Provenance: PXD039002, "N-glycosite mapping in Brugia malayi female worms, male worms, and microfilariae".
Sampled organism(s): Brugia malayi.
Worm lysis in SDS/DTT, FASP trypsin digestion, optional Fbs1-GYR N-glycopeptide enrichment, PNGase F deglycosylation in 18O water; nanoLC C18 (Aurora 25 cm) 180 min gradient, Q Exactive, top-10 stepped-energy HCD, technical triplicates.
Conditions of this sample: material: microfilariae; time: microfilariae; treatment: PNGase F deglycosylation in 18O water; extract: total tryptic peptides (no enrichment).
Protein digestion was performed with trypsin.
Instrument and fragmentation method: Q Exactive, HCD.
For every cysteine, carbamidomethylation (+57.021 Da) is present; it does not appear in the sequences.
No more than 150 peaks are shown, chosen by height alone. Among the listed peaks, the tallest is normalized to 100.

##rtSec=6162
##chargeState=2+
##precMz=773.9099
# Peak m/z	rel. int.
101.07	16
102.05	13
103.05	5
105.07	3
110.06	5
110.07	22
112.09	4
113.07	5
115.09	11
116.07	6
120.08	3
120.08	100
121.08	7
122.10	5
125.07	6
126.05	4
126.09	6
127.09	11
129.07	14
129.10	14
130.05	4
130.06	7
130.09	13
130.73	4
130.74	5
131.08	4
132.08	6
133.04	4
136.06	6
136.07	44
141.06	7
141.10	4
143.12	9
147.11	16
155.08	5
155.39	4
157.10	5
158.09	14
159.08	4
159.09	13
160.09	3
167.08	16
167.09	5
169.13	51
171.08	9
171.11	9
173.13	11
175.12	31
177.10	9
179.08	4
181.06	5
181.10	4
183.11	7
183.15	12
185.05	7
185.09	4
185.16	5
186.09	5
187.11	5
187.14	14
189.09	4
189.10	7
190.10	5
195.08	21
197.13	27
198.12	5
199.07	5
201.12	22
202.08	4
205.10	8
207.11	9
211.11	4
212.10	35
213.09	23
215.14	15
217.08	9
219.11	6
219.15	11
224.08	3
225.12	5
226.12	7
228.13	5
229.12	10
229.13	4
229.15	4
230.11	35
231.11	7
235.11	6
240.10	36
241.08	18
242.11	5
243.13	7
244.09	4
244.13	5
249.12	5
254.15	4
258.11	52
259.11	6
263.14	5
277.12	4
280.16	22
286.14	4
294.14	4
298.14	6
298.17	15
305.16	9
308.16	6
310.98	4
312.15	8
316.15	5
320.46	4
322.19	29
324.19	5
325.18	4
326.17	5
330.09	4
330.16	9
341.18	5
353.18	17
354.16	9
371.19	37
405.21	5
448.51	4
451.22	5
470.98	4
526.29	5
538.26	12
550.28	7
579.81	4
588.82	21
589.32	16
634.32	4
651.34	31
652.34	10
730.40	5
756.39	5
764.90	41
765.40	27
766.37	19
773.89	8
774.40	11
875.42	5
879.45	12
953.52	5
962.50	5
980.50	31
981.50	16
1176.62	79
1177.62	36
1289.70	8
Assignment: QELPVTLDLSEFR, 0.99
Chemical formula: C69H111N17O23 | Calculated monoisotopic mass: 1545.8039 Da | Precursor mass error: +0.9 ppm | Intensity explained: 61% | Cleavages seen: 9 of 12 | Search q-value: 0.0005 | From protein: Bm4020 (Bm4020, A0A0J9XNN4) | Position in protein: 128-140 | Measured neutral mass: 1545.805 Da | Order not fixed by the main ion series: Q1-E2, P4-V5, S10-E11
Fragment assignments: 101.07 = a1; 102.05 = Imm-E; 112.09 = Imm-R-NH3; 120.08 = Imm-F; 121.08 = Imm-F isotope; 158.09 = y1-NH3; 169.13 = PV-CO internal; 173.13 = VT-CO internal; 175.12 = y1; 183.11 = VT-H2O internal; 187.14 = TL-CO internal; 189.09 = SE-CO internal; 197.13 = PV internal; 199.07 = SE-H2O internal; 201.12 = VT internal; 215.14 = TL internal; 217.08 = SE internal; 225.12 = EL-H2O internal; 229.12 = LD internal; 230.11 = a2; 240.10 = b2-H2O; 241.08 = b2-NH3; 243.13 = EL internal; 249.12 = EF-CO internal; 258.11 = b2; 259.11 = b2 isotope; 277.12 = EF internal; 280.16 = PVT-H2O internal; 298.14 = DLS-H2O internal; 298.17 = PVT internal; 305.16 = y2-NH3; 312.15 = TLD-H2O internal; 316.15 = DLS internal; 322.19 = y2; 330.16 = TLD internal; 353.18 = b3-H2O; 354.16 = b3-NH3; 371.19 = b3; 451.22 = b4-NH3; 526.29 = PVTLD internal; 538.26 = y4; 550.28 = b5-NH3; 579.81 = y10-H2O^2; 588.82 = y10^2; 589.32 = y10^2 isotope; 634.32 = y5-NH3; 651.34 = y5; 652.34 = y5 isotope; 764.90 = precursor-H2O^2; 765.40 = precursor-H2O^2 isotope; 766.37 = y6; 879.45 = y7; 962.50 = y8-H2O; 980.50 = y8; 981.50 = y8 isotope; 1176.62 = y10; 1177.62 = y10 isotope; 1289.70 = y11